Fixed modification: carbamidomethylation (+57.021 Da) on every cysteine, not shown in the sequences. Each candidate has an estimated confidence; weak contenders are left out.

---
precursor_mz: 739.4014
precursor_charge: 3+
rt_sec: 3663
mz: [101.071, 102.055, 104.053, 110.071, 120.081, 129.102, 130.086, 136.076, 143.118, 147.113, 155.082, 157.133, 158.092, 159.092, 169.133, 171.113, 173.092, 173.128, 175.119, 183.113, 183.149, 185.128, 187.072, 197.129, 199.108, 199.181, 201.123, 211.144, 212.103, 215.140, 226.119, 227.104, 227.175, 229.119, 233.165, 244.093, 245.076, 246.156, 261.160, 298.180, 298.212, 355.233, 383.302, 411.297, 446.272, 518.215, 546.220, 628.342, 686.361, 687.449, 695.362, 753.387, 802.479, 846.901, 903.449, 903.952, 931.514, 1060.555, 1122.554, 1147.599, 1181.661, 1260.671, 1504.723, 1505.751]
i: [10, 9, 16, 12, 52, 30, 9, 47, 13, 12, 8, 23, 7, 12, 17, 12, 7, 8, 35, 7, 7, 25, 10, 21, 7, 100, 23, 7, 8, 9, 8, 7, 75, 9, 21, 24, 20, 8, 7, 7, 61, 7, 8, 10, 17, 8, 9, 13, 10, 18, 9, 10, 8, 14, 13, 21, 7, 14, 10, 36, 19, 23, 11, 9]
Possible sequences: {"IIAILGMDELSEEDKLTVAR": 0.99}
Modified residues: none
Elemental formula: C96H166N24O33S
Precursor error: +2.4 ppm
Bonds covered: 14 of 19
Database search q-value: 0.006
Neutral mass: 2215.182 Da
Residues the ladder does not order: G6-D8, K15-L16, T17-V18
Labelled peaks:
102.055,E immonium
104.053,M immonium
143.118,int(LG-CO)
157.133,int(IA-CO)
158.092,y1-NH3
171.113,int(LG)
173.128,int(LS-CO)
175.119,y1
183.113,int(LS-H2O)
185.128,int(IA)
197.129,int(LT-H2O)
199.181,a2
201.123,int(LS)
215.140,int(LT)
227.175,b2
245.076,int(DE)
246.156,y2
298.212,b3
355.233,int(AILG)
383.302,a4
411.297,b4
446.272,y4
686.361,y12-H2O++
687.449,y6
695.362,y12++
802.479,y7
846.901,y15++
903.449,y16++
903.952,y16++ isotope
931.514,y8
1060.555,y9
1147.599,y10
1260.671,y11

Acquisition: Proteolysis: trypsin. Spectra were acquired by HCD fragmentation; the instrument was Q Exactive Plus.